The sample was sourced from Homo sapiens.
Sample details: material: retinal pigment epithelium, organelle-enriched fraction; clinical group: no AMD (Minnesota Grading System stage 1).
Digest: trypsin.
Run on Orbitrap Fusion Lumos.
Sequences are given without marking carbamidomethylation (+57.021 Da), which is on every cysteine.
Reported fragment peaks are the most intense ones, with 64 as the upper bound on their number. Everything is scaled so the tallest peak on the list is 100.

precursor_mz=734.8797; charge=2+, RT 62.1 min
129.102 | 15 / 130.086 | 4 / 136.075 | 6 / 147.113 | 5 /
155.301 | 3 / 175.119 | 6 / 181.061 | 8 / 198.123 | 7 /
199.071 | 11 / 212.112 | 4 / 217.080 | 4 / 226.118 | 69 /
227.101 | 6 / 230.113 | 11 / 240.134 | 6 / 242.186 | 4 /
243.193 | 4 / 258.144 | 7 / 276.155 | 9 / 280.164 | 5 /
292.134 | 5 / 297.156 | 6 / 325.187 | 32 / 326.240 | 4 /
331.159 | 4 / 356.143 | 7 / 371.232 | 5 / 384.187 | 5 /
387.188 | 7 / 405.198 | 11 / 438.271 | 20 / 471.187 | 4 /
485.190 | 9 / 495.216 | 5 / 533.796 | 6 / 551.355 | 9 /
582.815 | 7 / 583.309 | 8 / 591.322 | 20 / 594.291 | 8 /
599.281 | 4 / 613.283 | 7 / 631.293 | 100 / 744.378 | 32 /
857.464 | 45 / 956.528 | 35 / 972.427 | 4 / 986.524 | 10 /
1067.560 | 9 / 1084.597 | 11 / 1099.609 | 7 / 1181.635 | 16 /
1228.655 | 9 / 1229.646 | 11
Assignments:
| m/z | ion |
|---|---|
| 631.293 | y5 |
| 226.118 | internal PQ |
| 857.464 | y7 |
| 956.528 | y8 |
| 325.187 | internal PQV |
| 744.378 | y6 |
| 591.322 | y10²⁺ |
| 438.271 | internal PQVL |
| 1181.635 | y10 |
| 129.102 | y1-H2O |
| 199.071 | b2-H2O |
| 1084.597 | y9 |
| 405.198 | y3 |
| 1067.560 | y9-NH3 |
| 485.190 | internal PEEE |
| 276.155 | y2 |
| 551.355 | internal PQVLL |
| 594.291 | b6-H2O |
| 198.123 | internal PQ-CO |
| 258.144 | y2-H2O |
| 582.815 | y10-NH3²⁺ |
| 387.188 | y3-H2O |
| 356.143 | internal PEE |
| 613.283 | y5-H2O |
| 227.101 | internal PE |
| 533.796 | y9-H2O²⁺ |
| 297.156 | internal APQ |
| 147.113 | y1 |
| 384.187 | internal SAPQ |
| 495.216 | b5-H2O |
| 217.080 | b2 |
| 130.086 | y1-NH3 |
Peptide matches:
  ESAPQVLLPEEEK: firm
Chemical formula: C64H105N15O24 | Calculated monoisotopic mass: 1467.7457 Da | Mass error: -0.6 ppm | Backbone bonds with an ion: 10 of 12 | Order not fixed by the main ion series: E1-S2, P9-E10